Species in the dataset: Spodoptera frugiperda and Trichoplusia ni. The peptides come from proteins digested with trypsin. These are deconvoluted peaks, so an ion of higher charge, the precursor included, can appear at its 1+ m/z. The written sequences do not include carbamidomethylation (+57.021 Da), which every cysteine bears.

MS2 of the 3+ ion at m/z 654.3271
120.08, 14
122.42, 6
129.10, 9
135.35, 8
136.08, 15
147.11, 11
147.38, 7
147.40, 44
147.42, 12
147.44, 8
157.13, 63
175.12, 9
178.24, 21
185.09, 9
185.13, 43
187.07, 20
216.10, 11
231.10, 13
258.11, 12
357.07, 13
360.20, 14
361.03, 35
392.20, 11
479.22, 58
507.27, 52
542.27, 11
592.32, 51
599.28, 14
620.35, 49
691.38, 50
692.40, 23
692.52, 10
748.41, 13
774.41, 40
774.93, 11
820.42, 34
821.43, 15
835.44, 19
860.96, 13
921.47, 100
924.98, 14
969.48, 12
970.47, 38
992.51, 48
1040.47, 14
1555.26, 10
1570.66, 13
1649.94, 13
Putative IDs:
* ALGEAGDLNQATEVISNMK - 0.95
PTMs: none
Calculated monoisotopic mass: 1959.9572 Da
Backbone bonds with an ion: 9 of 18
Precursor neutral mass: 1959.959 Da
What each peak is:
mz,ion
921.47,y8
157.13,a2
479.22,y4
592.32,y5
691.38,y6
992.51,y9
185.13,b2
820.42,y7
187.07,int(GE)
231.10,int(TE)
258.11,int(GEA)
969.48,b10
147.11,y1
392.20,y3
129.10,y1-H2O